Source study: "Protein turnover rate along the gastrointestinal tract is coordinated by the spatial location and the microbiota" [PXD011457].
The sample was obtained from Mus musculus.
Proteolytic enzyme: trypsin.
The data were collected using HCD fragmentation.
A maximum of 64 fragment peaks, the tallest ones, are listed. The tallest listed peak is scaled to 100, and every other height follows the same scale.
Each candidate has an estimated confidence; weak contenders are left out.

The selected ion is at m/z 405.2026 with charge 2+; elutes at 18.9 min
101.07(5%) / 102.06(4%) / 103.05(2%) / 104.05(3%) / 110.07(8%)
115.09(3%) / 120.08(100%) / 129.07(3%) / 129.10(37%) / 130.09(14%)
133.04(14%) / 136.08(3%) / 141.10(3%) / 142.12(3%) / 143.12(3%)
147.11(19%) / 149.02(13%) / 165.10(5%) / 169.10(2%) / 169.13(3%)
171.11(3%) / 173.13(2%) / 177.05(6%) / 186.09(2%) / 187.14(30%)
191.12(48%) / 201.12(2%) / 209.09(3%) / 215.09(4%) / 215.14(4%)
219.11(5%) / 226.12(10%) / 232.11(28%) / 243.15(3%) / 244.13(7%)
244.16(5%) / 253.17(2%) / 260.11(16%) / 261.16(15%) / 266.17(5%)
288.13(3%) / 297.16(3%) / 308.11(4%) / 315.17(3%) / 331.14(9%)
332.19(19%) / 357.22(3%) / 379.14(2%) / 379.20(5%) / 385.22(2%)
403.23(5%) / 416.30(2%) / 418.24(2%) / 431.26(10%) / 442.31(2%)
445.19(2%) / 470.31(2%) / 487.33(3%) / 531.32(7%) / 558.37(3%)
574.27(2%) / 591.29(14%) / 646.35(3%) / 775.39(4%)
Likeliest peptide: AFC(cam)VANK (prob. 0.99)
Modified residues: carbamidomethylation on C3 | Theoretical neutral mass: 808.3902 Da | Backbone bonds with an ion: 5 of 6 | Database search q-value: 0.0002 | Protein: Arf-GAP with coiled-coil, ANK repeat and PH domain-containing protein 2 (Acap2, Q6ZQK5) | Position in protein: 51-57 | Organism: Mus musculus | Residues the ladder does not order: A1-F2
Annotated peaks: 147.11 [y1], 261.16 [y2], 332.19 [y3], 431.26 [y4], 591.29 [y5], 219.11 [b2], 379.14 [b3], 129.10 [y1-H2O], 130.09 [y1-NH3], 243.15 [y2-H2O], 244.13 [y2-NH3], 315.17 [y3-NH3], 574.27 [y5-NH3], 191.12 [a2], 143.12 [int VA-CO], 171.11 [int VA], 186.09 [int AN], 232.11 [int C(cam)V-CO], 260.11 [int C(cam)V], 308.11 [int FC(cam)], 331.14 [int C(cam)VA], 445.19 [int C(cam)VAN], 120.08 [immonium F], 133.04 [immonium C(cam)]